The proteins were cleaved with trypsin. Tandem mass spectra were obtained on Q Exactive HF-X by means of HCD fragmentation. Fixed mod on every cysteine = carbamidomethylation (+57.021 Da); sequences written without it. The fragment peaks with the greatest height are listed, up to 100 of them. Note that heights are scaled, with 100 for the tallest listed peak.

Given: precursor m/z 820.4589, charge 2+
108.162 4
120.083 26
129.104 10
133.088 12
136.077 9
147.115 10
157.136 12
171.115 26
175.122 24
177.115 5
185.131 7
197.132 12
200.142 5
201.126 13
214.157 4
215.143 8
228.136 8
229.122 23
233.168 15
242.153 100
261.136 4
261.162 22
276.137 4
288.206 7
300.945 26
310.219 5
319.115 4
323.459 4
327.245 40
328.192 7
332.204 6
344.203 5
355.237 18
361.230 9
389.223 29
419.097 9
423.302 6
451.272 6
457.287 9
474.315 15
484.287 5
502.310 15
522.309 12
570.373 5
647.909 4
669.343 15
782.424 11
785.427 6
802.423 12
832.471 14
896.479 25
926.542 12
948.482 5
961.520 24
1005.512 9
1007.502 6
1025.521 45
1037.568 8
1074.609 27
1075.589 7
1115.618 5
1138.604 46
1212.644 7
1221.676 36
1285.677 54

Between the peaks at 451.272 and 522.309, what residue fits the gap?
The gap equals 71.037 and corresponds to alanine (A), which has a residue mass of 71.037.

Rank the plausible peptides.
{"LGAIFLENLM[Oxidation]AYIR": 0.99}

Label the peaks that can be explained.
120.083: imm F; 136.077: imm Y; 157.136: int. AI-CO; 171.115: b2; 175.122: y1; 185.131: int. AI; 200.142: int. NL-CO; 214.157: a3; 228.136: int. NL; 233.168: int. IF-CO; 242.153: b3; 261.162: int. IF; 288.206: y2; 327.245: a4; 332.204: int. AIF; 355.237: b4; 389.223: int. GAIF; 451.272: y3; 474.315: a5; 502.310: b5; 522.309: y4; 669.343: y5; 782.424: y6; 896.479: y7; 961.520: y8-CH4SO; 1007.502: y8-H2O; 1025.521: y8; 1074.609: y9-CH4SO; 1138.604: y9; 1221.676: y10-CH4SO; 1285.677: y10